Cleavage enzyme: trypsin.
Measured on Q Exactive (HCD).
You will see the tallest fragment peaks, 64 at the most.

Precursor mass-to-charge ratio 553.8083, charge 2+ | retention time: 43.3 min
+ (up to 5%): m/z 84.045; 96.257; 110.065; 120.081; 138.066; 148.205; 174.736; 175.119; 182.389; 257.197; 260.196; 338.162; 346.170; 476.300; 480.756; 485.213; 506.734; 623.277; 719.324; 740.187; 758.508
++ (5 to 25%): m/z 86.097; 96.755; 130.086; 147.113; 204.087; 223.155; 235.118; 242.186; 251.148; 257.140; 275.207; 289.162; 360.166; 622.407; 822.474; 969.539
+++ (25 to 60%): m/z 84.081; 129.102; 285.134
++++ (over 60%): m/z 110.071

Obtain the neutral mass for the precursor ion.
With 1.00728 as the proton mass, (m/z − 1.00728) × 2 = 1105.602 Da.

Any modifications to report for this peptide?
Negative.

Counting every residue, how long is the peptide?
The peptide has 9 residues.

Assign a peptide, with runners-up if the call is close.
HFAEPHLKK
Assignment confidence: confident
Close rivals: none

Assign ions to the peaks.
147.113 = y1; 275.207 = y2; 622.407 = y5; 822.474 = y7; 969.539 = y8; 285.134 = b2; 485.213 = b4; 719.324 = b6; 360.166 = b6++; 480.756 = b8++; 129.102 = y1-H2O; 130.086 = y1-NH3; 257.197 = y2-H2O; 338.162 = b3-H2O; 257.140 = a2; 223.155 = int. HL-CO; 235.118 = int. PH; 242.186 = int. LK; 251.148 = int. HL; 476.300 = int. PHLK; 84.045 = E-H2O immonium; 84.081 = K-NH3 immonium; 86.097 = L/I immonium; 110.071 = H immonium; 120.081 = F immonium